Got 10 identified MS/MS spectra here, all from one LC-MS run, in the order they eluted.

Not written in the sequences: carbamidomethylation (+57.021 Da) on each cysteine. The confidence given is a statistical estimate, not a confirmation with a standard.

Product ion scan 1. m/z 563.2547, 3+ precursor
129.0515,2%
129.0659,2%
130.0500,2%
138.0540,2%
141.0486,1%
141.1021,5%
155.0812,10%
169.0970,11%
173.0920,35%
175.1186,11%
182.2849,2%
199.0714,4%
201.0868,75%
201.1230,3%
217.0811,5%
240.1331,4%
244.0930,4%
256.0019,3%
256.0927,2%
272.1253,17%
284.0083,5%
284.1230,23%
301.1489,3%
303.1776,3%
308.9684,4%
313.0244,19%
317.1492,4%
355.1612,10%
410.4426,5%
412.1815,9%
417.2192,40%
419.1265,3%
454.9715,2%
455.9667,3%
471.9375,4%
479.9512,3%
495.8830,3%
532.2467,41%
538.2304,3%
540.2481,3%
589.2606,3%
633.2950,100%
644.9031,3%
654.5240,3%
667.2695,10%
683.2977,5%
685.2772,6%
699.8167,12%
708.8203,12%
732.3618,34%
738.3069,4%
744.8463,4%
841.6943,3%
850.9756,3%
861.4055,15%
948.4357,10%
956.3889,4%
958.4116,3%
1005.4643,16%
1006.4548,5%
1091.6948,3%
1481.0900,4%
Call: AEAPADQGSEVTDNQR
Conf.: secure
Peak labels: 141.10 int. AP-CO, 169.10 int. AP, 173.09 a2, 175.12 y1, 199.07 int. SE-H2O, 201.09 b2, 201.12 int. VT, 217.08 int. SE, 240.13 int. APA, 244.09 int. DQ, 272.13 b3, 284.12 int. PAD, 303.18 y2, 317.15 y5²⁺, 355.16 int. APAD, 412.18 int. PADQ, 417.22 y3, 532.25 y4, 633.30 y5, 683.30 b7, 699.82 y13-H2O²⁺, 708.82 y13²⁺, 732.36 y6, 861.41 y7, 948.44 y8, 956.39 b10, 1005.46 y9

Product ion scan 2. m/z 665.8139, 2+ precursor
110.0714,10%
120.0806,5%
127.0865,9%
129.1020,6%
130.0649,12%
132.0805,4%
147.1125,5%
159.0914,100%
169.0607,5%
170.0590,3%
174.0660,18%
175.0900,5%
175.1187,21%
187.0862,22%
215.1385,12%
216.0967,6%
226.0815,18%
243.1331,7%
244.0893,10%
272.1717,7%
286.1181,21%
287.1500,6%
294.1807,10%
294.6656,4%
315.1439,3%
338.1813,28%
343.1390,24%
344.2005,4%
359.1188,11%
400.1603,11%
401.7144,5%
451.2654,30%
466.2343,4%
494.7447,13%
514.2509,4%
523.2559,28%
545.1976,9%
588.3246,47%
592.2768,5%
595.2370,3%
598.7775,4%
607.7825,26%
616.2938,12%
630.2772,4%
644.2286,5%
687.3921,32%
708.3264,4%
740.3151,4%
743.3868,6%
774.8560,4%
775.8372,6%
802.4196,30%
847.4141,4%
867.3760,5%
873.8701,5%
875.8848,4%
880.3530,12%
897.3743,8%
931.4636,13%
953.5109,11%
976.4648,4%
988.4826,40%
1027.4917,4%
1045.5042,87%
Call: [+42.0106]-GWGGEDVHLYR
Conf.: secure
Peak labels: 110.07 immonium H, 159.09 immonium W, 175.12 y1, 286.12 b2, 315.14 a3, 338.18 y2, 343.14 b3, 344.20 y5²⁺, 359.12 int. GGED, 400.16 b4, 401.71 y6²⁺, 451.27 y3, 466.23 y7²⁺, 494.74 y8²⁺, 514.25 y9-H2O²⁺, 523.26 y9²⁺, 588.32 y4, 607.78 y10-NH3²⁺, 616.29 y10²⁺, 644.23 b6, 687.39 y5, 802.42 y6, 880.35 b8, 931.46 y7, 988.48 y8, 1027.49 y9-H2O, 1045.50 y9

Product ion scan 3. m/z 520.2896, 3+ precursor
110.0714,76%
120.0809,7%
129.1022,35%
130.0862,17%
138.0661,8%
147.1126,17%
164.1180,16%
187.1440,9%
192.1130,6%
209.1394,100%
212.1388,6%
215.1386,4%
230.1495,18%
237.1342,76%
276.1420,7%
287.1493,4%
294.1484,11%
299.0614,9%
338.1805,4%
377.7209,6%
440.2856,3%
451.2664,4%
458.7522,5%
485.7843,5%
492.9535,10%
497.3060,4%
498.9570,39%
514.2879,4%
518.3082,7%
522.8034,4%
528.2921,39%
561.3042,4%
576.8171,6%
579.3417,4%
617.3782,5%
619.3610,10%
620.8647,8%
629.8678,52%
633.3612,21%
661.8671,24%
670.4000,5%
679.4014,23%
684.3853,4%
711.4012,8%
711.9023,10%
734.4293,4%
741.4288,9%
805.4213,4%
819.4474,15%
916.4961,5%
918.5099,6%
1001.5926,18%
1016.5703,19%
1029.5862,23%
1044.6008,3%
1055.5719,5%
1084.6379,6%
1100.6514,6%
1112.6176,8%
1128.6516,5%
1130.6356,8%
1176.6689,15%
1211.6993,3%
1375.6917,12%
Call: HVTLFRPFGPLM[+15.9949]K
Conf.: secure
Peak labels: 110.07 immonium H, 120.08 immonium F, 129.10 y1-H2O, 130.09 y1-NH3, 147.11 y1, 187.14 int. TL-CO, 209.14 a2, 215.14 int. TL, 230.15 y2-CH4SO, 237.13 b2, 294.15 y2, 338.18 b3, 377.72 b6²⁺, 440.29 y4-CH4SO, 451.27 b4, 497.31 y5-CH4SO, 498.96 precursor-CH4SO³⁺, 514.29 precursor-H2O³⁺, 518.31 int. TLFR, 528.29 b9²⁺, 561.30 y5, 576.82 b10²⁺, 629.87 y11-CH4SO²⁺, 633.36 b11²⁺, 661.87 y11²⁺, 679.40 y12-CH4SO²⁺, 711.40 y12²⁺, 711.90 y12²⁺+i, 741.43 y7-CH4SO, 805.42 y7, 1044.60 y9-CH4SO, 1055.57 b9

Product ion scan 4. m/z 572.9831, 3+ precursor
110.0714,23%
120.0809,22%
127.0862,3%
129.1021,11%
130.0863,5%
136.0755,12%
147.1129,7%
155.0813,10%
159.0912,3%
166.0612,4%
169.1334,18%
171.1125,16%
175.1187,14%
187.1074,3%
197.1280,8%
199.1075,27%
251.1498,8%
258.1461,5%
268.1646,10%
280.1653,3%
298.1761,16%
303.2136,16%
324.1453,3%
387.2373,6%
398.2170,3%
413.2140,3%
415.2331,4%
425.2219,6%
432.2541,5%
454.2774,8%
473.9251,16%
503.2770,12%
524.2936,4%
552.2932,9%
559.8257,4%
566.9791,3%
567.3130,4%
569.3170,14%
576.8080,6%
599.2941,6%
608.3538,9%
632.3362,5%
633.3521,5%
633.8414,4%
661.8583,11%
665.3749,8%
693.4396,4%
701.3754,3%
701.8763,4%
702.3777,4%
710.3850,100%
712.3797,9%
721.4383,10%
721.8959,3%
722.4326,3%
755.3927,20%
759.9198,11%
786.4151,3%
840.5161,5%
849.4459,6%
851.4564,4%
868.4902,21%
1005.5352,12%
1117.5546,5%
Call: TPVPGLFHLWHEKR
Conf.: secure
Peak labels: 110.07 immonium H, 120.08 immonium F, 127.09 int. PG-CO, 155.08 int. PG, 159.09 immonium W, 169.13 int. PV-CO, 171.11 a2, 175.12 y1, 197.13 int. PV, 199.11 b2, 251.15 int. HL, 258.15 int. EK, 268.16 int. PGL, 280.17 b3-H2O, 298.18 b3, 303.21 y2, 324.15 int. WH, 398.22 int. LFH, 415.23 y3-NH3, 432.25 y3, 473.93 y11³⁺, 503.28 y7²⁺, 552.29 y4-NH3, 566.98 precursor-H2O³⁺, 567.31 precursor-NH3³⁺, 569.32 y4, 576.81 y8²⁺, 633.35 y9²⁺, 661.86 y10²⁺, 665.37 int. PGLFHL, 701.38 y11-H2O²⁺, 701.88 y11-NH3²⁺, 702.38 y11-NH3²⁺+i, 710.39 y11²⁺, 755.39 y5, 759.92 y12²⁺, 851.46 y6-NH3, 1005.54 y7

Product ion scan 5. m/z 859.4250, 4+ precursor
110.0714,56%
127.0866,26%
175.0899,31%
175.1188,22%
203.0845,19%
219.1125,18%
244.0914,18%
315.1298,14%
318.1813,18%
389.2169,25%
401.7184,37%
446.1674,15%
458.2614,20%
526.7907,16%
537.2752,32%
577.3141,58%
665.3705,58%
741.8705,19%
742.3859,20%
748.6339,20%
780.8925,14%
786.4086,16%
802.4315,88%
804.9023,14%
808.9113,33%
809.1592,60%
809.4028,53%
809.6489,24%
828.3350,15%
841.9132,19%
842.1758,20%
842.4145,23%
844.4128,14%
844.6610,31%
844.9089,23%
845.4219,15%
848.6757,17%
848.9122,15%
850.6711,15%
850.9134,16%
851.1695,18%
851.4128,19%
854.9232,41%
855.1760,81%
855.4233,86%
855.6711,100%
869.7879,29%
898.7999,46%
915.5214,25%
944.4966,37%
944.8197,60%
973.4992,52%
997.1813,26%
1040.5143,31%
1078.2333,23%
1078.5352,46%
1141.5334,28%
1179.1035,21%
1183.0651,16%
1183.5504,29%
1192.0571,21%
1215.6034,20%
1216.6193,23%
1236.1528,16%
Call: AMNEASHSHLGMLVFREEIETHLHKQAYR
Conf.: secure
Peak labels: 110.07 immonium H, 175.09 a2, 175.12 y1, 203.08 b2, 244.09 int. NE, 315.13 int. NEA, 401.72 y6²⁺, 446.17 b4, 458.26 y7²⁺, 526.79 y8²⁺, 537.28 y4, 577.31 y9²⁺, 665.37 y5, 786.41 y19³⁺, 802.43 y6, 808.91 y27⁴⁺, 809.16 y27⁴⁺+i, 809.40 y27⁴⁺+2i, 809.65 y27⁴⁺+3i, 828.34 b8, 854.92 precursor-H2O⁴⁺, 855.18 precursor-NH3⁴⁺, 855.42 precursor-NH3⁴⁺+i, 855.67 precursor-NH3⁴⁺+2i, 869.79 y21³⁺, 898.80 y22³⁺, 915.52 y7, 944.50 y23³⁺, 973.50 y24³⁺, 997.18 y25³⁺, 1141.53 b20²⁺, 1179.10 y19²⁺, 1183.07 b21-H2O²⁺, 1183.55 b21-NH3²⁺, 1192.06 b21²⁺

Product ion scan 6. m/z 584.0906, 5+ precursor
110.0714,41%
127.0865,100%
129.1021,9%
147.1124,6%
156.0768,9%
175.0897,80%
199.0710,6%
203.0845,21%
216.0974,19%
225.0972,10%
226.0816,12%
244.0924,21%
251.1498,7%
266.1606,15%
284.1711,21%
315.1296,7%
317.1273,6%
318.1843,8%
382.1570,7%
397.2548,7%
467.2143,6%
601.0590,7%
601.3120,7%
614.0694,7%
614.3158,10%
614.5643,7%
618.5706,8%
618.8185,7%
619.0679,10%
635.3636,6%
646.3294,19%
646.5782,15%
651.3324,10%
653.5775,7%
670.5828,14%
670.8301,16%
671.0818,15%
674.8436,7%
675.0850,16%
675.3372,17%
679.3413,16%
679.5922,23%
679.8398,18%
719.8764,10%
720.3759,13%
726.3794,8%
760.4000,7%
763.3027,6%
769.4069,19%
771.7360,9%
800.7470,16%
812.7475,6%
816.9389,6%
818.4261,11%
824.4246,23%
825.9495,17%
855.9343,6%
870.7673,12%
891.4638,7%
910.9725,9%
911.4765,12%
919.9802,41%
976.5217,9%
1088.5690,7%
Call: AMNEASHSHLGMLVFREEIETHLHK
Conf.: secure
Peak labels: 110.07 immonium H, 129.10 y1-H2O, 147.11 y1, 175.09 a2, 203.08 b2, 216.10 int. NE-CO, 225.10 int. SH, 226.08 int. NE-H2O, 244.09 int. NE, 251.15 int. HL, 266.16 y2-H2O, 284.17 y2, 315.13 int. NEA, 317.13 b3, 318.18 y5²⁺, 397.25 y3, 635.36 y5, 719.88 y11²⁺, 720.38 y11²⁺+i, 760.40 y12-H2O²⁺, 769.41 y12²⁺, 771.74 y19³⁺, 800.75 y20³⁺, 816.94 y13-H2O²⁺, 824.42 y21³⁺, 825.95 y13²⁺, 891.46 y14²⁺, 910.97 y15-H2O²⁺, 911.48 y15-H2O²⁺+i, 919.98 y15²⁺, 976.52 y16²⁺, 1088.57 y18²⁺

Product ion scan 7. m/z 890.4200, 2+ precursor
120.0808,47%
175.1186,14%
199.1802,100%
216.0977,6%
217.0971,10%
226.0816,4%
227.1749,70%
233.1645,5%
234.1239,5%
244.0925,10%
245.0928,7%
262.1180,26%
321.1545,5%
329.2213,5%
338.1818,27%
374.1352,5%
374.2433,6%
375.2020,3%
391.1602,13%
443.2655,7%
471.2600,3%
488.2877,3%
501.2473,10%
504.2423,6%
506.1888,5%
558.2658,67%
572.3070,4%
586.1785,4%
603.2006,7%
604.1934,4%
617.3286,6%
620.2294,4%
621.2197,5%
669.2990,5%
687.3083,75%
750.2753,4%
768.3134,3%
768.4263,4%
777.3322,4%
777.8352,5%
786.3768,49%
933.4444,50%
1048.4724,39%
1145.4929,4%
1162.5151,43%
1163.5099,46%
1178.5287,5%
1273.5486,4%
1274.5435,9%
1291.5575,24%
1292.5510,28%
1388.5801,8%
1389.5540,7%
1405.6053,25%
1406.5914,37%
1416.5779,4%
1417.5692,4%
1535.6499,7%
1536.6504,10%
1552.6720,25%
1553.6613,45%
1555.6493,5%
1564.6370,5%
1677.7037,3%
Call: LIFNENDFVEGYYR isolated at M+1
Conf.: probable
Peak labels: 120.08 immonium F, 175.12 y1, 199.18 a2, 216.10 int. NE-CO, 226.08 int. NE-H2O, 227.17 b2, 234.12 int. FN-CO, 244.09 int. NE, 262.12 int. FN, 321.15 y2-NH3, 338.18 y2, 374.24 b3, 375.20 int. IFN, 391.16 int. FNE, 471.26 b4-NH3, 488.29 b4, 501.25 y3, 504.24 int. IFNE, 506.19 int. ENDF, 558.27 y4, 617.33 b5, 669.30 y5-H2O, 687.31 y5, 786.38 y6, 933.44 y7, 1048.47 y8, 1145.49 y9-NH3, 1162.52 y9, 1163.51 y9+i, 1273.55 y10-H2O, 1274.54 y10-H2O+i, 1291.56 y10, 1292.55 y10+i, 1388.58 y11-NH3, 1405.61 y11, 1535.65 y12-NH3, 1536.65 y12-NH3+i, 1552.67 y12

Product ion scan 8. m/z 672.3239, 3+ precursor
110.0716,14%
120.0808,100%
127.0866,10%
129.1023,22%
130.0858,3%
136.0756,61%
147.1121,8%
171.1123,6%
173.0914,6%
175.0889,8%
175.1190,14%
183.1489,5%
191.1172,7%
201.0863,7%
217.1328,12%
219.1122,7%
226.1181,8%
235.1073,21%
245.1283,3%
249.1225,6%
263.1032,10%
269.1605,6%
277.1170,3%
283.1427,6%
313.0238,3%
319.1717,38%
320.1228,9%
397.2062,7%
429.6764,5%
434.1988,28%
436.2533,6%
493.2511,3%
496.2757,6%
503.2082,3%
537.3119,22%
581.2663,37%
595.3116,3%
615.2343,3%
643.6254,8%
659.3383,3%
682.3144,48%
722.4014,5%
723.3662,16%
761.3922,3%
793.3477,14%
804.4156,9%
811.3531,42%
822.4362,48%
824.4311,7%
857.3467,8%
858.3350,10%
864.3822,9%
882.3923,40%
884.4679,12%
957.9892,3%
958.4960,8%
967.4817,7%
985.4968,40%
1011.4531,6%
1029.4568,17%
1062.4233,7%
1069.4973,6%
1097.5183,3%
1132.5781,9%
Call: TPQPIGEVYFAETFDSGR isolated at M+1
Conf.: probable
Peak labels: 120.08 immonium F, 136.08 immonium Y, 171.11 a2, 173.09 int. AE-CO, 175.12 y1, 191.12 int. FA-CO, 201.09 int. AE, 219.11 int. FA, 226.12 int. PQ, 235.11 int. FD-CO, 249.12 int. TF, 263.10 int. FD, 319.17 y3, 397.21 int. PIGE, 434.20 y4, 436.25 int. PQPI, 496.28 int. PIGEV, 581.27 y5, 659.34 int. PIGEVY, 682.31 y6, 723.37 b7, 793.35 y7-H2O, 804.42 b8-H2O, 811.35 y7, 822.44 b8, 864.38 y8-H2O, 882.39 y8, 967.48 b9-H2O, 985.50 b9, 1011.45 y9-H2O, 1029.46 y9, 1132.58 b10

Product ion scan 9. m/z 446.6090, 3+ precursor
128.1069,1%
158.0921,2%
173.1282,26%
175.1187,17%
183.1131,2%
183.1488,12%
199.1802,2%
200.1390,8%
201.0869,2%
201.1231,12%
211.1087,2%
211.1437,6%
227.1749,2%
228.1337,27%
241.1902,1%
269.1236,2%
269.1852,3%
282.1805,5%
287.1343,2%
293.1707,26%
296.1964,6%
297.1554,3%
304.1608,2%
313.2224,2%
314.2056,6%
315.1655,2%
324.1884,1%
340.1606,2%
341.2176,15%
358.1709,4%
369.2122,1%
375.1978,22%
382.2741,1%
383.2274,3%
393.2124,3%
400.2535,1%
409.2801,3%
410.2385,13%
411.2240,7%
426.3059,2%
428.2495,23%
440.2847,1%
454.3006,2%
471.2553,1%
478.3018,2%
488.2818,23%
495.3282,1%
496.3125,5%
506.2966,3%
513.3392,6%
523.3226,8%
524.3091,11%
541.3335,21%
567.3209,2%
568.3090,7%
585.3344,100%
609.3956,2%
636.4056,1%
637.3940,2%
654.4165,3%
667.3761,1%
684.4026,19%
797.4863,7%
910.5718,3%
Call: SIINIIVPLAER
Conf.: secure
Peak labels: 158.09 y1-NH3, 173.13 a2, 175.12 y1, 183.11 b2-H2O, 183.15 int. PL-CO, 199.18 int. II-CO, 200.14 int. IN-CO, 201.09 int. AE, 201.12 b2, 211.14 int. PL, 227.17 int. II, 228.13 int. IN, 282.18 int. PLA, 287.13 y2-NH3, 293.17 y5²⁺, 296.20 b3-H2O, 304.16 y2, 314.21 b3, 341.22 int. IIN, 358.17 y3-NH3, 375.20 y3, 400.25 a4, 410.24 b4-H2O, 411.22 b4-NH3, 428.25 b4, 440.28 int. NIIV, 454.30 int. IINI, 471.26 y4-NH3, 488.28 y4, 513.34 a5, 523.32 b5-H2O, 524.31 b5-NH3, 541.33 b5, 567.32 y5-H2O, 568.31 y5-NH3, 585.33 y5, 636.41 b6-H2O, 637.39 b6-NH3, 654.42 b6, 667.38 y6-NH3, 684.40 y6, 797.49 y7, 910.57 y8

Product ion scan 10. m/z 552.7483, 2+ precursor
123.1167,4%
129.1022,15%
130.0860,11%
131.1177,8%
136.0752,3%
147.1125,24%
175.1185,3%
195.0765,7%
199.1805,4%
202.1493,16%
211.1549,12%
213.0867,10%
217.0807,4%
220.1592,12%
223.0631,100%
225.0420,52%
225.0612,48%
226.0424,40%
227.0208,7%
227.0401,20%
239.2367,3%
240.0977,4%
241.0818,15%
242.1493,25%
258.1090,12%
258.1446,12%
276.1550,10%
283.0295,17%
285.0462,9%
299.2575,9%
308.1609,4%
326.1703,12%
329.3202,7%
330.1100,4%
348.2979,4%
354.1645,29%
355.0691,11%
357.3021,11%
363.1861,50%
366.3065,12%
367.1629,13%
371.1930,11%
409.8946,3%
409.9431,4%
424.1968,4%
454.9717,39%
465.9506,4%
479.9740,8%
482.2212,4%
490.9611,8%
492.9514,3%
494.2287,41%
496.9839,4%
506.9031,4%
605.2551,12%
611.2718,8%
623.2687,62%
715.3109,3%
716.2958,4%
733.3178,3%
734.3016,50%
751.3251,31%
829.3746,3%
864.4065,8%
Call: [-17.0265]-QELQEMSEK
Conf.: secure
Peak labels: 129.10 y1-H2O, 130.09 y1-NH3, 147.11 y1, 213.09 a2, 217.08 int. SE, 240.10 int. QE-H2O, 241.08 b2, 242.15 int. LQ, 258.11 int. QE, 258.14 y2-H2O, 276.16 y2, 326.17 a3, 354.16 b3, 363.19 y3, 367.16 y6-H2O²⁺, 371.19 int. ELQ, 424.20 y7-NH3²⁺, 482.22 b4, 494.23 y4, 605.26 y5-H2O, 611.27 b5, 623.27 y5, 733.32 y6-H2O, 734.30 y6-NH3, 751.33 y6, 864.41 y7

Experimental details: Material from Homo sapiens was analysed. Peptides were generated by digestion with trypsin. Precursors were fragmented using HCD.